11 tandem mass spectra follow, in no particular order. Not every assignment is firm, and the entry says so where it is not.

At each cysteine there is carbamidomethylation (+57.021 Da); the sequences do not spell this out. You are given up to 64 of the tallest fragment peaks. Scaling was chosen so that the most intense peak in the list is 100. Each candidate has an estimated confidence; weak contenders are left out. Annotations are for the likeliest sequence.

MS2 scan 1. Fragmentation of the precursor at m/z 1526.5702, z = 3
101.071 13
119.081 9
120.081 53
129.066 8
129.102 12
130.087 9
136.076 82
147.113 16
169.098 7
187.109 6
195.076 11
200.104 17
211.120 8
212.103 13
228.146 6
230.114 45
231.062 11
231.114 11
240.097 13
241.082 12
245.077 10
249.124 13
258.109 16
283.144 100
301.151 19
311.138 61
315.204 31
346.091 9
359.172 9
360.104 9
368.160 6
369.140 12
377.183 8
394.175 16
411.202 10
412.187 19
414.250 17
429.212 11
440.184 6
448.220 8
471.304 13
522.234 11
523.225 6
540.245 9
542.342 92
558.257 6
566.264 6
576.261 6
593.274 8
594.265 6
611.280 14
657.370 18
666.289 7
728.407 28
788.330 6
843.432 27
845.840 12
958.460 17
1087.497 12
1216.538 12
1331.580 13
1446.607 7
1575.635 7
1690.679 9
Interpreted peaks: -
Possible peptides: unassigned

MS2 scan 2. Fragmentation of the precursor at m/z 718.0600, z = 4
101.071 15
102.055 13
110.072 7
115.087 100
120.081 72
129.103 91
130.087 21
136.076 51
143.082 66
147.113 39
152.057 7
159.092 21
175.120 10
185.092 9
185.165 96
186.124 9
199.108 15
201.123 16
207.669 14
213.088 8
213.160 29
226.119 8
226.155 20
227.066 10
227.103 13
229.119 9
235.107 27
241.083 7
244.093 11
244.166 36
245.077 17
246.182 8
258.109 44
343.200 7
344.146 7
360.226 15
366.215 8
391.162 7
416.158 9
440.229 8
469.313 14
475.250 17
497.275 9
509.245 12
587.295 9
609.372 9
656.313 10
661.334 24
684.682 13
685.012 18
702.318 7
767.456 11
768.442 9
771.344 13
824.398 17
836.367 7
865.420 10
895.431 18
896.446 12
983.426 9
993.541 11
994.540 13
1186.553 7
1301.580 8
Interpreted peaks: -
Possible peptides: not identified

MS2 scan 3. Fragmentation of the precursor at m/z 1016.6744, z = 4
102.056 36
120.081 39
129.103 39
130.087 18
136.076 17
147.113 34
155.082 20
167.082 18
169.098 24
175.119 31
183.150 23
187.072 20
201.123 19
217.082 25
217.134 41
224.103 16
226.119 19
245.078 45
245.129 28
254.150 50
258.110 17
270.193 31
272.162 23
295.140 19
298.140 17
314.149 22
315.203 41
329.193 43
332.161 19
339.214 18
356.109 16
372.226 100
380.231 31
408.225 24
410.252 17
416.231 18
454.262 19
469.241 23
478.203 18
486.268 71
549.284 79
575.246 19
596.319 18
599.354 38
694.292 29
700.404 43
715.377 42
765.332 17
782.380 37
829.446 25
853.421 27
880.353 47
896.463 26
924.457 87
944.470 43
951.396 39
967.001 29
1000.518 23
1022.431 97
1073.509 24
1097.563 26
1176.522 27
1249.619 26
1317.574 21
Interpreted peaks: -
Possible peptides: not identified

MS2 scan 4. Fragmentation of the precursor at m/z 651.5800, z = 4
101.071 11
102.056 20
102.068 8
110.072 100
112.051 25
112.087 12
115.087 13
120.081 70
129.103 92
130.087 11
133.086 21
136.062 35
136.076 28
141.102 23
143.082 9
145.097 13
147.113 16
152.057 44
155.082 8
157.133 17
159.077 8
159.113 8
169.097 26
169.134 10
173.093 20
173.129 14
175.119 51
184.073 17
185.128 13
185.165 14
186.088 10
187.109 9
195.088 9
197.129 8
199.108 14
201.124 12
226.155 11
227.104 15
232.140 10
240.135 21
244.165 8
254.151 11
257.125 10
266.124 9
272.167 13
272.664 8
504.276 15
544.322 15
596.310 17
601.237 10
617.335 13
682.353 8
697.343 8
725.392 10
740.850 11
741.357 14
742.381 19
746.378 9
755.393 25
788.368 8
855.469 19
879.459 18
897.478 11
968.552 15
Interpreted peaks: -
Possible peptides: not identified

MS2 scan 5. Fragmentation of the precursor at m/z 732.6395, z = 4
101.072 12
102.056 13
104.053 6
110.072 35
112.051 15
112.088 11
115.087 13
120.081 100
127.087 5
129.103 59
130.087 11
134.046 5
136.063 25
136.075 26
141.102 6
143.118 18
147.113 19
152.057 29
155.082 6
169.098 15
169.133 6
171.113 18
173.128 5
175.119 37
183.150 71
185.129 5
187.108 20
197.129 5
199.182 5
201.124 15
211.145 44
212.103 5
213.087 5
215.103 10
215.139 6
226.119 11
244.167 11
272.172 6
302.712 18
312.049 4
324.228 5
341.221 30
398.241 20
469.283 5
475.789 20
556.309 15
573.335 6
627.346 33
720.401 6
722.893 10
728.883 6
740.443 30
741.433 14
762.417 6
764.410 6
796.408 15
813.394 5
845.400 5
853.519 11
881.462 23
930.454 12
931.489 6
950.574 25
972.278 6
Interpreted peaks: -
Possible peptides: no confident match

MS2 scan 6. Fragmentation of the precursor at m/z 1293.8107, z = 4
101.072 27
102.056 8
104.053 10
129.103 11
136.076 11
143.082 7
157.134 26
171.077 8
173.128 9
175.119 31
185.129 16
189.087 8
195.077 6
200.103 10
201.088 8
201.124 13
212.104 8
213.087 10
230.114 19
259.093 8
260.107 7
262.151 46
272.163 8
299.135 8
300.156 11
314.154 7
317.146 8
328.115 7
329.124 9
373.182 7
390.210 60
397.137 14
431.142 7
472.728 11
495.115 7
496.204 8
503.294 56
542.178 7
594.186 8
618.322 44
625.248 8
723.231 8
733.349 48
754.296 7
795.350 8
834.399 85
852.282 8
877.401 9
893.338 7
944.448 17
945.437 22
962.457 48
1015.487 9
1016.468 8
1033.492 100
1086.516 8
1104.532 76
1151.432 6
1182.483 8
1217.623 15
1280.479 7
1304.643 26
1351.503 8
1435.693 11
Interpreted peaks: -
Possible peptides: no reliable match

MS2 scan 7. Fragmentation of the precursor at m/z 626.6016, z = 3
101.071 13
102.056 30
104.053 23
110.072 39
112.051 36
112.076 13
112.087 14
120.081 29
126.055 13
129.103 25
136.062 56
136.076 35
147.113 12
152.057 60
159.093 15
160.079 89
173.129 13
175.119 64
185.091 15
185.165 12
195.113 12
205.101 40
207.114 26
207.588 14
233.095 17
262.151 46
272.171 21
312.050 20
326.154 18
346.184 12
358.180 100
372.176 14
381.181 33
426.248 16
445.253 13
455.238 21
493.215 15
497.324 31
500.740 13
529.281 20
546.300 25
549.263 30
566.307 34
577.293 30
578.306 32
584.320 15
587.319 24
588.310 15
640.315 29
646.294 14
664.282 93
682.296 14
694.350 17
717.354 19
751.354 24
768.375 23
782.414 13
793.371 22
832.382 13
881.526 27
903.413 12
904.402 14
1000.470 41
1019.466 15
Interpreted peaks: -
Possible peptides: unidentified

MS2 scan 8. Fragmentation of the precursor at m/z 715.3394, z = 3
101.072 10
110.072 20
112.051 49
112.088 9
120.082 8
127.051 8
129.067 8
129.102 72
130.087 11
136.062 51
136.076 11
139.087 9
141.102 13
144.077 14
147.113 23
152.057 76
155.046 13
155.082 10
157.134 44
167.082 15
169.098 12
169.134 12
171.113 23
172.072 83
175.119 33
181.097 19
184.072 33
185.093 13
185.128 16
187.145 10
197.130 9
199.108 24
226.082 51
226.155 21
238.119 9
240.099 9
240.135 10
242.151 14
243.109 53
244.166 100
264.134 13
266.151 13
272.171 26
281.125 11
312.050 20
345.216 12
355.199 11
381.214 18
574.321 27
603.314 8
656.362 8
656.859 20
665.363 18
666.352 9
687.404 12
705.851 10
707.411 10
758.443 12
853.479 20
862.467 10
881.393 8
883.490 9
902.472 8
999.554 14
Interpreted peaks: -
Possible peptides: no reliable match

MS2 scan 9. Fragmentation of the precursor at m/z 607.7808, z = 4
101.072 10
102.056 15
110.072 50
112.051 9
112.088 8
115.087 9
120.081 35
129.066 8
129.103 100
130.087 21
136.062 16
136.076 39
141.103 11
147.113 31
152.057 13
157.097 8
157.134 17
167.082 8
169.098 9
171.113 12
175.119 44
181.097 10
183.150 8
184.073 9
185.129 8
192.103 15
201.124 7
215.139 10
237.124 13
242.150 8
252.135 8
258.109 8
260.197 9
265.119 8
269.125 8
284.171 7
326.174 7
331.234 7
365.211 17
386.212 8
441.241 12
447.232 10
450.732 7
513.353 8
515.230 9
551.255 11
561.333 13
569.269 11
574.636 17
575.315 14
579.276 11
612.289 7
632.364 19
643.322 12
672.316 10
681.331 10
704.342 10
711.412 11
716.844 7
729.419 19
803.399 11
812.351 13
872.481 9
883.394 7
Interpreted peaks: -
Possible peptides: not identified

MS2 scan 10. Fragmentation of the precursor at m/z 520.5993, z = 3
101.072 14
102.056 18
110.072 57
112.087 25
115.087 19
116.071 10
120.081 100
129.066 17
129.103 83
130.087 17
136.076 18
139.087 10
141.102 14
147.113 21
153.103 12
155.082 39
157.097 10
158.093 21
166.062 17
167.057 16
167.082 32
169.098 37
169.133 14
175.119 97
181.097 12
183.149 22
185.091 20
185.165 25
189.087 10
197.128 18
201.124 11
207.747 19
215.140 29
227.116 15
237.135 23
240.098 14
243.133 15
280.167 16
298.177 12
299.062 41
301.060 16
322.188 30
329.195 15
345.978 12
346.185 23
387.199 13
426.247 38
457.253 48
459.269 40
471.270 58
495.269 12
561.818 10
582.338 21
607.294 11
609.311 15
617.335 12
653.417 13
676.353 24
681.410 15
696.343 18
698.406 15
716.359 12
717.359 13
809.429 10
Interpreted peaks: {"y1+": 175.12, "y3+": 329.20, "y4+": 426.25, "b2+": 243.13, "y1-NH3+": 158.09, "y5-H3PO4+": 495.27, "y6-H3PO4+": 609.31, "y7-H3PO4+": 696.34, "y8-H3PO4+": 809.43, "a1+": 102.06, "a2+": 215.14, "immonium R-NH3": 112.09}
Possible peptides:
1. EILPSILSNS(ph)PPGR [good]
Mods: phosphorylation on S10 | Precursor error: +0.3 ppm

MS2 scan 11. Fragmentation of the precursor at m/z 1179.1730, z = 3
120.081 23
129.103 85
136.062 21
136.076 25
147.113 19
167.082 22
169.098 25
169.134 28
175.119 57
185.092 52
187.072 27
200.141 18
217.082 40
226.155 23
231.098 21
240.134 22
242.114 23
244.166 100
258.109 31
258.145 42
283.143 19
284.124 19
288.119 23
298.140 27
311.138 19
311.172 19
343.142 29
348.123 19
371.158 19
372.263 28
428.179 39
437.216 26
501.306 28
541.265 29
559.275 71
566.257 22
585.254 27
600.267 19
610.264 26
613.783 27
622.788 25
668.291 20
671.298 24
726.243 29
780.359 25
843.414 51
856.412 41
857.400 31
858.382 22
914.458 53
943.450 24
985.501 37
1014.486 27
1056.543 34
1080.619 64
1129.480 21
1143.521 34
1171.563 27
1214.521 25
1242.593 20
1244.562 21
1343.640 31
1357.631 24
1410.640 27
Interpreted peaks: -
Possible peptides: not identified

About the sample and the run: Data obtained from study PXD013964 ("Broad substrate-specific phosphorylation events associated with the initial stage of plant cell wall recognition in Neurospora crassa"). Sample organism: Neurospora crassa. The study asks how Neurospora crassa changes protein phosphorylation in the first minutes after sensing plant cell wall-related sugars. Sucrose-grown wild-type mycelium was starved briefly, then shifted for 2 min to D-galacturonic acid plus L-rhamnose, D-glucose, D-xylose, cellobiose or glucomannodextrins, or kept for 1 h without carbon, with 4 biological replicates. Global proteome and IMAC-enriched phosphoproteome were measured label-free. Acquisition instrument: Q Exactive.